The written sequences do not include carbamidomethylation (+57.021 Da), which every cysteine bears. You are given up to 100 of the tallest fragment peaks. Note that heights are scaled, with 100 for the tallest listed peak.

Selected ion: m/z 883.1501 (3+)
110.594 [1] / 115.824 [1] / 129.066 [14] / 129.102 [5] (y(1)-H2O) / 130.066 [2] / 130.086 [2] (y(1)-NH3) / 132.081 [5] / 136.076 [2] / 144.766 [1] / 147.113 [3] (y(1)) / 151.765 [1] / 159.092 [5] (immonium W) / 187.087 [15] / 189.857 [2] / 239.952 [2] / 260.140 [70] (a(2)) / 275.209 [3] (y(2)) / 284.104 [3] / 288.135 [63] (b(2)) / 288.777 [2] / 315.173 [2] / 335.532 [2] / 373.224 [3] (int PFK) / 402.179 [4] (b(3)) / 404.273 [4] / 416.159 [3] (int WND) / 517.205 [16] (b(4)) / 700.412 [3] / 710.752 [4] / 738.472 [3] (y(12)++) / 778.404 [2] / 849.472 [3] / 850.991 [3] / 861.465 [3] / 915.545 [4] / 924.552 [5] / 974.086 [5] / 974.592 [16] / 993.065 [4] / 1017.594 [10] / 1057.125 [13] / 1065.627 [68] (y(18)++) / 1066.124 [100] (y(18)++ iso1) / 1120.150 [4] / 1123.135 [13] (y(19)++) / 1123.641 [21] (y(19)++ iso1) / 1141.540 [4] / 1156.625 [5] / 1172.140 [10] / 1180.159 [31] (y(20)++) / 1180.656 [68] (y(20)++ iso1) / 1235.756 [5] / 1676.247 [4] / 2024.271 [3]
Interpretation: TWNDPSVQQDIKFLPFKVVEKK at M+1
P(correct): 70%
Close rivals: TWNDPSVQ(+0.98)QDIKFLPFKVVEKK (10%); TWNDPSVQQ(+0.98)DIKFLPFKVVEKK (5%)

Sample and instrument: The sample comes from Homo sapiens. Peptides were generated by digestion with trypsin. Method used for fragmentation: HCD.